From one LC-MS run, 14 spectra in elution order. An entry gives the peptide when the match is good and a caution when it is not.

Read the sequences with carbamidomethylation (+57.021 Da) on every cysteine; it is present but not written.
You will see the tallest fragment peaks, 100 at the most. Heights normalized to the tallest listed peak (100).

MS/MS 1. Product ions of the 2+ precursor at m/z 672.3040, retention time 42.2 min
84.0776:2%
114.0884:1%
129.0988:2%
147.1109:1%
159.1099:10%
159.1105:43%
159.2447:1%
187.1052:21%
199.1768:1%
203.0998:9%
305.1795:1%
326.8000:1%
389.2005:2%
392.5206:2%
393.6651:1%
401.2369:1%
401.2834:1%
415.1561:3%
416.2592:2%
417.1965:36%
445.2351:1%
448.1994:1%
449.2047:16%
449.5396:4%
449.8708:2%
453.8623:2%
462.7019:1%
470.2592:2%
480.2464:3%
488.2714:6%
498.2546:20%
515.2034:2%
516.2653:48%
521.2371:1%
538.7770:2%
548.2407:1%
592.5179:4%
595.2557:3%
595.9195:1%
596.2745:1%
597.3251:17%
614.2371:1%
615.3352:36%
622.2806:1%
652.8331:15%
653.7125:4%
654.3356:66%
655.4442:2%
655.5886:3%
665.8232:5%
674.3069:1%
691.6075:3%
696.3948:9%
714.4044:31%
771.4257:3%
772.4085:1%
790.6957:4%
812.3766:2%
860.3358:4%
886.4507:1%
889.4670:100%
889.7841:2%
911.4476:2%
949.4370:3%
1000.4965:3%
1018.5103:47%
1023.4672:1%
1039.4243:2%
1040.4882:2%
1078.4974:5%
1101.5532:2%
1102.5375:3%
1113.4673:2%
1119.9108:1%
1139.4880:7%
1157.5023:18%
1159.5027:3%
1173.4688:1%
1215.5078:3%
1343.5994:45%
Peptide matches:
1. SVTEVVVGDDTGK + a calcium ion in place of two protons (+37.947 Da) (site open) [fairly high]
Fragment assignments:
  147.1109 y1
  159.1105 a2
  187.1052 b2
  305.1795 y3
  389.2005 a4
  417.1965 b4
  488.2714 a5
  498.2546 b5-H2O
  516.2653 b5
  597.3251 b6-H2O
  615.3352 b6
  696.3948 b7-H2O
  714.4044 b7
  771.4257 b8
  886.4507 b9
  1039.4243 b10
  1139.4880 y11-H2O
  1157.5023 y11
  1343.5994 parent

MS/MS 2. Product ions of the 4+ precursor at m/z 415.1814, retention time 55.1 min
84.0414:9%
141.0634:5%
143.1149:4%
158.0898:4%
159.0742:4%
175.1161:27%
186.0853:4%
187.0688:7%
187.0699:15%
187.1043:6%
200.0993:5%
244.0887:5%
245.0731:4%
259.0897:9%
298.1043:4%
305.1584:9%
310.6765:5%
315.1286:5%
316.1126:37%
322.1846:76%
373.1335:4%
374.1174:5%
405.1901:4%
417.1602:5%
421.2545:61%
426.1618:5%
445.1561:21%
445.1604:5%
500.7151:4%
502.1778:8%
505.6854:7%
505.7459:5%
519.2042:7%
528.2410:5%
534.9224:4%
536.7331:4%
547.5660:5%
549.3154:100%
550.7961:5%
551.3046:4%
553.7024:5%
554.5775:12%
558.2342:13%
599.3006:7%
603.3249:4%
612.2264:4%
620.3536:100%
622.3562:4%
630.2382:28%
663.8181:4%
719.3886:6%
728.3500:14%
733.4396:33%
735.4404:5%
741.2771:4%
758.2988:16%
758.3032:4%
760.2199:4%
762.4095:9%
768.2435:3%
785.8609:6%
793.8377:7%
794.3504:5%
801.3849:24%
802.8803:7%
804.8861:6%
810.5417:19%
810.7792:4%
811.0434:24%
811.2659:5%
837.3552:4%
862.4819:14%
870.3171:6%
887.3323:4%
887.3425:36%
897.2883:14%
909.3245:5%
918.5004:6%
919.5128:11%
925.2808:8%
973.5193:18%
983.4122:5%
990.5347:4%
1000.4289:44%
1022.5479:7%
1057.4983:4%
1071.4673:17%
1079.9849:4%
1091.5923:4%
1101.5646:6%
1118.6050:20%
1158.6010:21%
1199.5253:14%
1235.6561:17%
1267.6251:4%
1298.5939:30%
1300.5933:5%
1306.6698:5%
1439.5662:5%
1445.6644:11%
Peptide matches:
1. ADEEGQQEIAQVFR, carrying a calcium ion in place of two protons (+37.947 Da) at an undetermined site [fairly high]
Fragment assignments:
  158.0898 y1-NH3
  159.0742 a2
  175.1161 y1
  186.0853 GQ internal
  187.0699 b2
  298.1043 b3-H2O
  305.1584 y2-NH3
  310.6765 y5++
  316.1126 b3
  322.1846 y2
  421.2545 y3
  549.3154 y4
  550.7961 y9-H2O++
  603.3249 y5-NH3
  620.3536 y5
  733.4396 y6
  793.8377 y13++
  862.4819 y7
  897.2883 a8
  925.2808 b8
  973.5193 y8-NH3
  990.5347 y8
  1101.5646 y9-NH3
  1118.6050 y9
  1158.6010 y10-NH3

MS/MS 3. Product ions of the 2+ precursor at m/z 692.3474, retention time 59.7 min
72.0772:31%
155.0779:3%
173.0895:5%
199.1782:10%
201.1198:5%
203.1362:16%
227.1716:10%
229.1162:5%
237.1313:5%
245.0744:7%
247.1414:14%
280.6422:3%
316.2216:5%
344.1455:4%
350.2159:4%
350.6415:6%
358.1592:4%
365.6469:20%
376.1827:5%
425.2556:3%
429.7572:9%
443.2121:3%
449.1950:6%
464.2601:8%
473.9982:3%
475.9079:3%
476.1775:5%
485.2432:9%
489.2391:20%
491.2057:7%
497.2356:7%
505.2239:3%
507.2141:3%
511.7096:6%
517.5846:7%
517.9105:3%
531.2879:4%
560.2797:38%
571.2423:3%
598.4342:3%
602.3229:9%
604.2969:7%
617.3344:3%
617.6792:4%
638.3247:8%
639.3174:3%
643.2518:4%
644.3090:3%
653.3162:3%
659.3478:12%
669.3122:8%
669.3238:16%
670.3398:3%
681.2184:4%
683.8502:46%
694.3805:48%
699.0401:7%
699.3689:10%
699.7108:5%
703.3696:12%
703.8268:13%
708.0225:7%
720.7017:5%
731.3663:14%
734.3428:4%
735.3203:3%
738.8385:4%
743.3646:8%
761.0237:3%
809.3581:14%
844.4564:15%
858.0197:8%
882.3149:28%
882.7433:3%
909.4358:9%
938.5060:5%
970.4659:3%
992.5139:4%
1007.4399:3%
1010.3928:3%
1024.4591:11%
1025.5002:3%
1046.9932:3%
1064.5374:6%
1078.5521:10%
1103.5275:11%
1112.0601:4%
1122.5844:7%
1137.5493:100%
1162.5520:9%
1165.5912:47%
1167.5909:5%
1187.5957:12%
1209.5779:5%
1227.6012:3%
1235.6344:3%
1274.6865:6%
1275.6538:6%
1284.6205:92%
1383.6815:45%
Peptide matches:
1. VFLDEVVAEANR with a sodium ion in place of a proton (+21.982 Da); the site is not settled [fairly high]
Fragment assignments:
  247.1414 b2
  489.2391 y4
  560.2797 y5
  659.3478 y6
  909.4358 y8
  1007.4399 y9-NH3
  1024.4591 y9
  1137.5493 y10
  1209.5779 b11
  1284.6205 y11
  1383.6815 parent

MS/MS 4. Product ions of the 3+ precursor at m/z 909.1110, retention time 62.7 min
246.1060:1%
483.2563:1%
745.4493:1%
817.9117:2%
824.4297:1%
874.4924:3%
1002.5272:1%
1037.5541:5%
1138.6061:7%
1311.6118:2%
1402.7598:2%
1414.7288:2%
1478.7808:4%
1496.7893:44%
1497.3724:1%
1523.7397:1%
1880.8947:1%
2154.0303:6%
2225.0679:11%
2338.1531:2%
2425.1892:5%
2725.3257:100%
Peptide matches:
1. ATGASIASSVDELSPSDLGNAASVEQVK plus a sodium ion in place of a proton (+21.982 Da), site not determined [low]
Fragment assignments:
  483.2563 b6-H2O
  1002.5272 y10
  1311.6118 b14
  1414.7288 y14
  1880.8947 y18
  2154.0303 y21
  2225.0679 y22
  2338.1531 y23
  2425.1892 y24
  2725.3257 parent

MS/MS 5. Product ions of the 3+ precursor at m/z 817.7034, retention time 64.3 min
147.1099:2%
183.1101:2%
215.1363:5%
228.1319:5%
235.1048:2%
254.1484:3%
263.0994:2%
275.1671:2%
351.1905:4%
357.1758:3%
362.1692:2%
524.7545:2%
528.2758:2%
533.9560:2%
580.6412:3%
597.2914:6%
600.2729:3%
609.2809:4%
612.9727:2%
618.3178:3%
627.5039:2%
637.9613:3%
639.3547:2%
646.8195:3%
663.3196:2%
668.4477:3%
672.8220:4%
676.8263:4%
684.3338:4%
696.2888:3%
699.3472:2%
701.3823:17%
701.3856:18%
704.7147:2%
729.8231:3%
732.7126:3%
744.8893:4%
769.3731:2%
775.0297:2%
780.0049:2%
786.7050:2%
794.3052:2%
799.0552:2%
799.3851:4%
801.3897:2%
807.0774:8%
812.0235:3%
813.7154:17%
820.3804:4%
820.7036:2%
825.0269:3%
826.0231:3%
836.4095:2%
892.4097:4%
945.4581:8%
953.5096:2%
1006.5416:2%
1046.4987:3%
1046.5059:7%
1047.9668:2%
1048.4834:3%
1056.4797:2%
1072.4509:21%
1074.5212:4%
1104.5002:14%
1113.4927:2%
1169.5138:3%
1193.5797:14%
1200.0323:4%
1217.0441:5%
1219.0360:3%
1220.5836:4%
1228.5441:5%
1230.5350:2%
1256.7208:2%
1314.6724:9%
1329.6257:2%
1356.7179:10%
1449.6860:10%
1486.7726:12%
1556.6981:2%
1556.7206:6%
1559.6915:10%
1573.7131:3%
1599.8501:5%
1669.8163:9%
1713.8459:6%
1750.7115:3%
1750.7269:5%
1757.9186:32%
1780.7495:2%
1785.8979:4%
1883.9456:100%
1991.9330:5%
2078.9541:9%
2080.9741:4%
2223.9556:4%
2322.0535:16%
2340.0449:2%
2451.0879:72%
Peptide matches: no confident match

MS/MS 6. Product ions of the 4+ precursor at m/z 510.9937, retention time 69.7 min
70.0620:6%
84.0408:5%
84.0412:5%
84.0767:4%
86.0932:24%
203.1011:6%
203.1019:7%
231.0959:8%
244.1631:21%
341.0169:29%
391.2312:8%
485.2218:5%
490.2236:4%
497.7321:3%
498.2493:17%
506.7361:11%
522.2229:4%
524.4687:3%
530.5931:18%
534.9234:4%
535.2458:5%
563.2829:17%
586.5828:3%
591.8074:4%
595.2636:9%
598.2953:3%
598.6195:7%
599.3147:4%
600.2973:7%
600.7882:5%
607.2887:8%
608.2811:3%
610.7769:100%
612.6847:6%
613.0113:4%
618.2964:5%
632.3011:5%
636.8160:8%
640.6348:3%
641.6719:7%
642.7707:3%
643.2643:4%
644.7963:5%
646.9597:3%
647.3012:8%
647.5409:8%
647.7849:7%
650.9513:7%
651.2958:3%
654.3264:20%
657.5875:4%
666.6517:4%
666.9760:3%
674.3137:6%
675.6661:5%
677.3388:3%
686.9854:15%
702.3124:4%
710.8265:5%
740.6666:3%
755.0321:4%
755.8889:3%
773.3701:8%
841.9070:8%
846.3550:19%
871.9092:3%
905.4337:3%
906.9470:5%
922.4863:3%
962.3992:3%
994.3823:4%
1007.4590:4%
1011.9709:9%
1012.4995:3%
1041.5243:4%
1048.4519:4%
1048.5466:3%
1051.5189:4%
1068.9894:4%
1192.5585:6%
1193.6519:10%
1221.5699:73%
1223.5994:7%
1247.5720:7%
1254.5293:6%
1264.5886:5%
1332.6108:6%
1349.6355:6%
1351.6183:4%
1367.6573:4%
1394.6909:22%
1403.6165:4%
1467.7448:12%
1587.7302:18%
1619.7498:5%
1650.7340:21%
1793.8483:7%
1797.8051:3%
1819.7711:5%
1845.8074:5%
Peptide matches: unknown

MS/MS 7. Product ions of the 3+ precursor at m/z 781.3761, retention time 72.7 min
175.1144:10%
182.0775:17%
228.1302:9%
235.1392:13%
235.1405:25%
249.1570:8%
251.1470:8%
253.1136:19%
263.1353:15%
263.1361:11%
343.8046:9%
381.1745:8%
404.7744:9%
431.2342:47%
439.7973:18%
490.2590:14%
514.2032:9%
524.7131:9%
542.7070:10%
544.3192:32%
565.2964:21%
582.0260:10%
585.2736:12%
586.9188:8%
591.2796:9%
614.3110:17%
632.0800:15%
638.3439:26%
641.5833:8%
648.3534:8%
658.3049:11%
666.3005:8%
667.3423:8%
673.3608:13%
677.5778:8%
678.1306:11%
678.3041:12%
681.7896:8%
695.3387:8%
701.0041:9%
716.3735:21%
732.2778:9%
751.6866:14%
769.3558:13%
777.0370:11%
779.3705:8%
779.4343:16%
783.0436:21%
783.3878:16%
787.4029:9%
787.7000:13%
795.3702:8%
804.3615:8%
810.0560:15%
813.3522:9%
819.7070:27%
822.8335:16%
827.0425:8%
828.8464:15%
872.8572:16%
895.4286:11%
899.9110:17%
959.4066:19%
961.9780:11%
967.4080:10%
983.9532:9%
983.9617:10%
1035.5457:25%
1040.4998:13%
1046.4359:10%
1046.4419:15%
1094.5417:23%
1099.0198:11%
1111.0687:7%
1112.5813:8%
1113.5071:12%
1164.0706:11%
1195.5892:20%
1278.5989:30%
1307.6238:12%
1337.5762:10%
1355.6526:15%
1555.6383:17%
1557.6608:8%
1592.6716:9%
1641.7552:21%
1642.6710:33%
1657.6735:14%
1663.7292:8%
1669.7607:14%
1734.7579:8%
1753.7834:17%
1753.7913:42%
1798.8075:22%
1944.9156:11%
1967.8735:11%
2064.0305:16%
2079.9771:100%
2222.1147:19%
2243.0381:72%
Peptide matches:
1. VYINVPQDIMGSVTNEIQQR plus a calcium ion in place of two protons (+37.947 Da), site not determined [fairly high]
Fragment assignments:
  235.1405 a2
  263.1361 b2
  431.2342 y3
  490.2590 b4
  544.3192 y4
  673.3608 y5
  787.4029 y6
  967.4080 b8
  983.9532 y17++
  1040.4998 y18++
  1113.5071 y19-NH3++
  1337.5762 b12-H2O
  1641.7552 a15
  1669.7607 b15
  1753.7834 y15
  1798.8075 b16
  2079.9771 y18
  2243.0381 y19

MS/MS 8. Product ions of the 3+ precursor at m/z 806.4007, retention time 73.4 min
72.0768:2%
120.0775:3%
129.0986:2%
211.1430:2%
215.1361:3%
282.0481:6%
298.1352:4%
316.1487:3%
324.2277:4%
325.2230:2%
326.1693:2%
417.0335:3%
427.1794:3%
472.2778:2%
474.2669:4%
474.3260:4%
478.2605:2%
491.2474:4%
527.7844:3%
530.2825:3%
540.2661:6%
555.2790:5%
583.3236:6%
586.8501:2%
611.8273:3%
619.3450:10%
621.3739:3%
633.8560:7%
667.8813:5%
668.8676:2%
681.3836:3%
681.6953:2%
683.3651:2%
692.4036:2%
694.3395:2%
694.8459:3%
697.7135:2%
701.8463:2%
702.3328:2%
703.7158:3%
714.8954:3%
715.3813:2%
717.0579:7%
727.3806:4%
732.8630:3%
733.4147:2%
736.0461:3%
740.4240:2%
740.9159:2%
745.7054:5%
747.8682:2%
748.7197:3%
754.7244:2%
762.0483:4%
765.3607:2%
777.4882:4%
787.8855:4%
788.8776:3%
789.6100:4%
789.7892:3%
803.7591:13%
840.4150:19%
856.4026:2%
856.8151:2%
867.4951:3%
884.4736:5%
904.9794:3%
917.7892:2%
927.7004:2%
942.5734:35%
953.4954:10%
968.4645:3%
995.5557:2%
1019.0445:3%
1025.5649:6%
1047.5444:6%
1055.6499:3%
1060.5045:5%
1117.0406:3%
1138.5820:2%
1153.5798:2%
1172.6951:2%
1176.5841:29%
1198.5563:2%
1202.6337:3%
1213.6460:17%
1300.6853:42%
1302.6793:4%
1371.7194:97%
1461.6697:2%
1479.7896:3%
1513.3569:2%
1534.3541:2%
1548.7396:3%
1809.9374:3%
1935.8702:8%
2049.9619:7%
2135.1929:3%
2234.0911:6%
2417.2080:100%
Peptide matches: unknown

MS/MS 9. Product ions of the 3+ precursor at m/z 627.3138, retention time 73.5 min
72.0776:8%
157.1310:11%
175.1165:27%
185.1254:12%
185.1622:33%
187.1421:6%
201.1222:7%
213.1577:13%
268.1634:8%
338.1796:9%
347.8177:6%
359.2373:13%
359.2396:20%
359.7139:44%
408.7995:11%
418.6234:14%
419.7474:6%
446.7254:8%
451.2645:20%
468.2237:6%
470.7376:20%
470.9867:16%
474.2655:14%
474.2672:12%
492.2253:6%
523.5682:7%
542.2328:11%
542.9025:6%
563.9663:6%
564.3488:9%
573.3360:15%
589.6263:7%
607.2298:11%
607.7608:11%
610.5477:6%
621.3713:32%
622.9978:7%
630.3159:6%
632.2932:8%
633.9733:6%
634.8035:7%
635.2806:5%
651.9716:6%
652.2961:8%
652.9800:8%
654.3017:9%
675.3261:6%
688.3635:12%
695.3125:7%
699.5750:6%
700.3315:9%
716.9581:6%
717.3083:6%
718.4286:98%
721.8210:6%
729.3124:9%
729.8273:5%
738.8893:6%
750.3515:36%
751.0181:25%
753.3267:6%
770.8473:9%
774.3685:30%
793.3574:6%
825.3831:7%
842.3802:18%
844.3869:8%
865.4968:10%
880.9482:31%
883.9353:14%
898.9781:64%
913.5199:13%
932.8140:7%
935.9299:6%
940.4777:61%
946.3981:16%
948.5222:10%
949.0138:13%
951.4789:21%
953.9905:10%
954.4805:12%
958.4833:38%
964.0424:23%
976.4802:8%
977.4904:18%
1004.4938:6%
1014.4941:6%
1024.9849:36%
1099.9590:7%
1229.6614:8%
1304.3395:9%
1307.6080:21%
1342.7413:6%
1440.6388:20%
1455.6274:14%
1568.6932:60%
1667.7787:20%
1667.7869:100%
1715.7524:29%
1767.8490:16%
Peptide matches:
1. IVVLDEIDSGLDVDALR + a calcium ion in place of two protons (+37.947 Da) (site open) [medium]
Fragment assignments:
  175.1165 y1
  185.1622 a2
  213.1577 b2
  359.2396 y3
  474.2672 y4
  573.3360 y5
  688.3635 y6
  825.3831 y15-H2O++
  883.9353 y16++
  1307.6080 b12
  1455.6274 y13
  1667.7787 y15

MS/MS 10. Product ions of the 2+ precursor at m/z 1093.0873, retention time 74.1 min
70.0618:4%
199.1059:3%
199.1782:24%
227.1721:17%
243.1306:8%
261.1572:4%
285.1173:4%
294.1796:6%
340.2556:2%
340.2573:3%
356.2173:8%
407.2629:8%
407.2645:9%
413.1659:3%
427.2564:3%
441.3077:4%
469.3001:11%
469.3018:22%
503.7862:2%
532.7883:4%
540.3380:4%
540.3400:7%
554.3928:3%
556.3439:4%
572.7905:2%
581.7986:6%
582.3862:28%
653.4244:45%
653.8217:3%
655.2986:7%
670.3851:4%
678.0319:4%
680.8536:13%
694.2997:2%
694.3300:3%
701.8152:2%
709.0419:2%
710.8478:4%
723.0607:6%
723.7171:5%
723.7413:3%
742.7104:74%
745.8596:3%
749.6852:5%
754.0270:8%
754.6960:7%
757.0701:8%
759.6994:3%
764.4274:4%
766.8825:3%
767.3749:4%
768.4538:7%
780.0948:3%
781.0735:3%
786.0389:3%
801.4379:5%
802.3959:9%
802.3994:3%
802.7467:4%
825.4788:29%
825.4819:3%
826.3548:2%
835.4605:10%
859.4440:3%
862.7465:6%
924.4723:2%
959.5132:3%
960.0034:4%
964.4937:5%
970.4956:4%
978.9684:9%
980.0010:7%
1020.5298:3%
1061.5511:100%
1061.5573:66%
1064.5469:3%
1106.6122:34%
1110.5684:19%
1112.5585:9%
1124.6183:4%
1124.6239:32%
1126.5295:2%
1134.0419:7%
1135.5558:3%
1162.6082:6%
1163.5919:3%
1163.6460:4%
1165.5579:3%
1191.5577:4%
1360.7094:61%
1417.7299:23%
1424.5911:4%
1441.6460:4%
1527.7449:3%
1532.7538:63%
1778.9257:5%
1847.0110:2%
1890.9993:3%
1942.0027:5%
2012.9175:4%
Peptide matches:
1. IILELAN[Deamidated]GPTTPEADEILFK [high]
Modifications: deamidation on N7
Fragment assignments:
  199.1059 PT internal
  199.1782 a2
  227.1721 b2
  294.1796 y2
  340.2573 b3
  356.2173 ILE internal
  407.2645 y3
  413.1659 PEAD internal
  427.2564 LELA internal
  441.3077 a4
  469.3018 b4
  554.3928 a5
  572.7905 y10-H2O++
  581.7986 y10++
  582.3862 b5
  653.4244 b6
  680.8536 y12++
  764.4274 y6
  766.8825 y14++
  768.4538 b7
  802.3959 y15++
  825.4788 b8
  835.4605 y7
  964.4937 y8
  980.0010 y18++
  1061.5511 y9
  1106.6122 b11-H2O
  1124.6183 b11
  1162.6082 y10
  1360.7094 y12
  1417.7299 y13
  1532.7538 y14
  1778.9257 b17
  1942.0027 y18-NH3

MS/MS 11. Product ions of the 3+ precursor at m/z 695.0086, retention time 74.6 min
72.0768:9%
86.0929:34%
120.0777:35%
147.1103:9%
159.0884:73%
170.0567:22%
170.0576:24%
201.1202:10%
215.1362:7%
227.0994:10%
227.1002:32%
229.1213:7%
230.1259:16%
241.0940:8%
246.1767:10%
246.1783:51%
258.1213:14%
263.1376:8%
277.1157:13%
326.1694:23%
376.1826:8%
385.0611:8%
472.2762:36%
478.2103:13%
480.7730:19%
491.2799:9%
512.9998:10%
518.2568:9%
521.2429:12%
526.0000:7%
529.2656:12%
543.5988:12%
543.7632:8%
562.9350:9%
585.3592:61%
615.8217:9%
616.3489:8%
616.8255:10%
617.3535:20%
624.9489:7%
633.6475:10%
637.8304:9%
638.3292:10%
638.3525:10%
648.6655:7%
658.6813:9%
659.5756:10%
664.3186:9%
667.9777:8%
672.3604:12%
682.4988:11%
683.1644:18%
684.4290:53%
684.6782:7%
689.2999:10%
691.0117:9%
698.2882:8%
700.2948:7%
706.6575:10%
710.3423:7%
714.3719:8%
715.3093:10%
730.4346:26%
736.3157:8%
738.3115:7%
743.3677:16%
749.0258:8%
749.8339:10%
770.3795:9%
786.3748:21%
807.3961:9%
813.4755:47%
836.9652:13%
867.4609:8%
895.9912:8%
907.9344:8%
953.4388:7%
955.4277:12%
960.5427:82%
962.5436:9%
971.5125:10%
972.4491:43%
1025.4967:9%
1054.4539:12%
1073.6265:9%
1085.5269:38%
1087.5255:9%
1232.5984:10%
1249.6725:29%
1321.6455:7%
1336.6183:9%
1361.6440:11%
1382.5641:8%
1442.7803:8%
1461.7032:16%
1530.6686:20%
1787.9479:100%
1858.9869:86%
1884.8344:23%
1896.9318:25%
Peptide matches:
1. WADNLDKEIFEVIPEVK plus a potassium ion in place of a proton (+37.956 Da), site not determined [fairly high]
Fragment assignments:
  147.1103 y1
  230.1259 a2
  246.1783 y2
  258.1213 b2
  326.1694 PEV internal
  472.2762 y4
  478.2103 b8-NH3++
  585.3592 y5
  684.4290 y6
  698.2882 b6-NH3
  700.2948 b11++
  715.3093 b6
  749.8339 b12++
  955.4277 b8-NH3
  972.4491 b8
  1085.5269 b9
  1232.5984 b10
  1382.5641 b11-NH3
  1896.9318 y16

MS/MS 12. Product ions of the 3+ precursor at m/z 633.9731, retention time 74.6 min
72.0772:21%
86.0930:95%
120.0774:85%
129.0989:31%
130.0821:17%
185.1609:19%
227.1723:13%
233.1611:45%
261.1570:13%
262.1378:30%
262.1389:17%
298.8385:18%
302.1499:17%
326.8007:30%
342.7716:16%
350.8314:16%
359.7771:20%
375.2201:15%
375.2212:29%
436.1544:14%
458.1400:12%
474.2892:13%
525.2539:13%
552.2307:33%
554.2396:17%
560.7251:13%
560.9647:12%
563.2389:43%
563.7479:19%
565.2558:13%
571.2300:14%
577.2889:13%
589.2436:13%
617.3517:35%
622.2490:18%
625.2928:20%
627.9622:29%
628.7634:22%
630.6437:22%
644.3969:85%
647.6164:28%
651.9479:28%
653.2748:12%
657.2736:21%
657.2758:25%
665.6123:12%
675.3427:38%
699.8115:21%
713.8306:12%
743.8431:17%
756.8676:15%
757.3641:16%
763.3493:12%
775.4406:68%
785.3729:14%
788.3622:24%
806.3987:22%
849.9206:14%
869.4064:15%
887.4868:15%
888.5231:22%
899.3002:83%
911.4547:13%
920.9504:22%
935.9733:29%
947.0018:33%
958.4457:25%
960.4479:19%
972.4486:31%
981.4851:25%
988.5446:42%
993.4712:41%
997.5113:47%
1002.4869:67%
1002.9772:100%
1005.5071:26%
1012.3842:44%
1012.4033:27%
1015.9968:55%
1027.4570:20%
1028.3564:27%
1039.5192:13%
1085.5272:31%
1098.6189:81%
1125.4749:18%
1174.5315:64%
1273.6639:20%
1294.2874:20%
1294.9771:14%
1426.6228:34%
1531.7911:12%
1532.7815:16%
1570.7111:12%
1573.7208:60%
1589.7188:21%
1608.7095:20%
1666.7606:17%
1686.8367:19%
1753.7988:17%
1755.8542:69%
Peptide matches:
1. SGGSVNETELIMGLVIDK + a potassium ion in place of a proton (+37.956 Da) (site open) [fairly high]
Fragment assignments:
  262.1389 y2
  302.1499 IMG internal
  375.2212 y3
  474.2892 y4
  627.9622 parent-H2O+++
  644.3969 y6
  756.8676 y13++
  757.3641 y13++ isotope
  775.4406 y7
  806.3987 y14++
  849.9206 y15++
  888.5231 y8
  899.3002 b9
  1012.4033 b10
  1125.4749 b11
  1426.6228 b14
  1753.7988 b17
  1755.8542 y16

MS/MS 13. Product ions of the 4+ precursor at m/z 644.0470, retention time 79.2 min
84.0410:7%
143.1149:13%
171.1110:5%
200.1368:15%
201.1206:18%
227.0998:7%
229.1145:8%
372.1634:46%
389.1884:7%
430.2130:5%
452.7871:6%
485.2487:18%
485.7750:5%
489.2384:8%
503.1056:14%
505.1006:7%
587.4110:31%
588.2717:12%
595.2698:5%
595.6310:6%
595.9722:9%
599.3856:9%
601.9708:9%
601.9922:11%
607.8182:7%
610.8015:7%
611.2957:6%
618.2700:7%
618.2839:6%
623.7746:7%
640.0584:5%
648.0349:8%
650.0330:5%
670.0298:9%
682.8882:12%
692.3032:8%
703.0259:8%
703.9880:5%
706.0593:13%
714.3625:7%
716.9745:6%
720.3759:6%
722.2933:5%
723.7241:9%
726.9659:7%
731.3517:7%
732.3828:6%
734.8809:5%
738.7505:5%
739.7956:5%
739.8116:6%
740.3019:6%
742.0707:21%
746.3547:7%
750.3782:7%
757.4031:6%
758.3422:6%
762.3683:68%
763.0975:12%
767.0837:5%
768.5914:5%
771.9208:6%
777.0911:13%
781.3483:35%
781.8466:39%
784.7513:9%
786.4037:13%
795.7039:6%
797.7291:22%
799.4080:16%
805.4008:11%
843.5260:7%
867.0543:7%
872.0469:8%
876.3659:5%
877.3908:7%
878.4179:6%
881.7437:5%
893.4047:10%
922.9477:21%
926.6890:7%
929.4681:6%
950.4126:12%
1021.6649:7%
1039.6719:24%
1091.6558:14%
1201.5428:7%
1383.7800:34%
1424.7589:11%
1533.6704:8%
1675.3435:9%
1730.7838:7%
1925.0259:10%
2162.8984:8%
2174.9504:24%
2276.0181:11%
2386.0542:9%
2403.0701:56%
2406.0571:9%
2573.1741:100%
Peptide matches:
1. GLEVTDEVADSINSVIFQEAENR, carrying a calcium ion in place of two protons (+37.947 Da) at an undetermined site [low]
Fragment assignments:
  171.1110 b2
  489.2384 y4
  618.2839 y5
  746.3547 y6
  893.4047 y7
  1730.7838 y15
  2174.9504 y19
  2386.0542 y21-NH3
  2403.0701 y21
  2573.1741 parent

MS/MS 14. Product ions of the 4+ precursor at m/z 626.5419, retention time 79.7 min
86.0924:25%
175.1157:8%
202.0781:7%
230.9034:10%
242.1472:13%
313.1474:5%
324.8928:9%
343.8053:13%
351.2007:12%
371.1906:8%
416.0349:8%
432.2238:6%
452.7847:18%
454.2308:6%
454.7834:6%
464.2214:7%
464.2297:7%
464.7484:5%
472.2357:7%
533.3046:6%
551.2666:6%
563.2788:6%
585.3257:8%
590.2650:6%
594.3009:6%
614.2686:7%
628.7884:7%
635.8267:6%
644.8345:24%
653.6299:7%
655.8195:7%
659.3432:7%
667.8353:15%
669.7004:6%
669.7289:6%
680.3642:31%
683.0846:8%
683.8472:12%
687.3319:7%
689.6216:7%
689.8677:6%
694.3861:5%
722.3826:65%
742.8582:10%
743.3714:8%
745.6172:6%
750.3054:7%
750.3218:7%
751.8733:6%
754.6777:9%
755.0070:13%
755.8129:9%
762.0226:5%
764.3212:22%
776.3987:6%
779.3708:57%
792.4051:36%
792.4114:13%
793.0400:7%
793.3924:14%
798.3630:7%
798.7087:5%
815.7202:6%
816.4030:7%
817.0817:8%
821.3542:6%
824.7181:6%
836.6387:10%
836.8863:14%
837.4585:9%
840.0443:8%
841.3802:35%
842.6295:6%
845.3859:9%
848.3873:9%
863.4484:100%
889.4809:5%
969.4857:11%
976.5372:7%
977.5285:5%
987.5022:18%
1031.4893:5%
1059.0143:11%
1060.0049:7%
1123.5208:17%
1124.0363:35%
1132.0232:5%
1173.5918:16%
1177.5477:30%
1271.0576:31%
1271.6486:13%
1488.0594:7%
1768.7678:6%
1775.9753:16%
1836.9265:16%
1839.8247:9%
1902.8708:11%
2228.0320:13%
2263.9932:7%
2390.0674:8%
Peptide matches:
1. IQETLTDDNFPNTIAGAISWMK and a calcium ion in place of two protons (+37.947 Da), position not fixed by the fragments [fairly high]
Fragment assignments:
  242.1472 b2
  313.1474 PNT internal
  371.1906 b3
  432.2238 y8++
  454.2308 b4-H2O
  464.2297 y3
  472.2357 b4
  551.2666 y4
  585.3257 b5
  635.8267 y12-H2O++
  644.8345 y12++
  792.4051 y7
  863.4484 y8
  976.5372 y9
  1173.5918 y11-H2O
  1271.6486 y12-NH3
  1768.7678 b16
  1839.8247 b17
  2390.0674 y21

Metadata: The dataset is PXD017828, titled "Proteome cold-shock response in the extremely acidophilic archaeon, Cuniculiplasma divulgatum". This sample is of Cuniculiplasma divulgatum origin. Experimental condition: strain: S5 (JCM 30642T); material: cells; medium: modified DSMZ medium 88. Peptides were generated by digestion with trypsin.